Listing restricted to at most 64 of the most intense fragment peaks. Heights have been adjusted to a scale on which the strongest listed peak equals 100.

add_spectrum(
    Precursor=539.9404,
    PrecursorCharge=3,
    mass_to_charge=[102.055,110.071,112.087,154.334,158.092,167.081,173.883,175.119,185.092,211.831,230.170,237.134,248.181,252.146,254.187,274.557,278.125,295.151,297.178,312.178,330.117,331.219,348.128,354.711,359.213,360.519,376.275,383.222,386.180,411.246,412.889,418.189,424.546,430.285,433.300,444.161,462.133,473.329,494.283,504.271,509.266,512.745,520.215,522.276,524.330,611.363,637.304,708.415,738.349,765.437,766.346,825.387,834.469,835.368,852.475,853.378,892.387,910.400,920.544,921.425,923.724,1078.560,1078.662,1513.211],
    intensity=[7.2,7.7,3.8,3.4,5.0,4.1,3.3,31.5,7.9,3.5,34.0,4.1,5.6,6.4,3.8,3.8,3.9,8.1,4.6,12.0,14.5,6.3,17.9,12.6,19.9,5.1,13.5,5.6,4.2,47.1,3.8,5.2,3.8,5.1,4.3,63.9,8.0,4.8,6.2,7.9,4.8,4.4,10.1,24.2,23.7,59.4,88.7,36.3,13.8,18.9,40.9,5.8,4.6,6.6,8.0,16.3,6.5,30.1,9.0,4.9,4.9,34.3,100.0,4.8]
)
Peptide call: [TMT6plex]-EYDESGPSIVHR, very high, 99%
Modifications: a TMT 6/10/11-plex tag on the N-terminus
Theoretical neutral mass: 1616.7997 Da
Intensity explained: 62%
Bond coverage: 11 of 11
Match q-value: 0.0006
Neutral mass: 1616.799 Da
Order not shown by the fragments: none
Annotation: [(637.304, "b3"), (611.363, "y5"), (411.246, "y3"), (766.346, "b4"), (708.415, "y6"), (230.170, "intact tag"), (175.119, "y1"), (910.400, "b6"), (522.276, "b2"), (524.330, "y4"), (359.213, "b1"), (765.437, "y7"), (853.378, "b5"), (738.349, "a4"), (354.711, "y6²⁺"), (312.178, "y2"), (295.151, "y2-NH3"), (852.475, "y8"), (185.092, "int(PS)"), (110.071, "imm H"), (102.055, "imm E"), (835.368, "b5-H2O"), (892.387, "b6-H2O"), (331.219, "a1"), (494.283, "a2"), (825.387, "a5"), (383.222, "y7²⁺"), (158.092, "y1-NH3"), (297.178, "y5-H2O²⁺"), (237.134, "int(VH)"), (167.081, "int(PS-H2O)"), (112.087, "imm R-NH3")]

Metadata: Sample: Canis lupus familiaris. Sample details: strain: MDCK-II. Protein digestion was performed with trypsin. The experiment used Orbitrap Fusion Lumos as its mass spectrometer.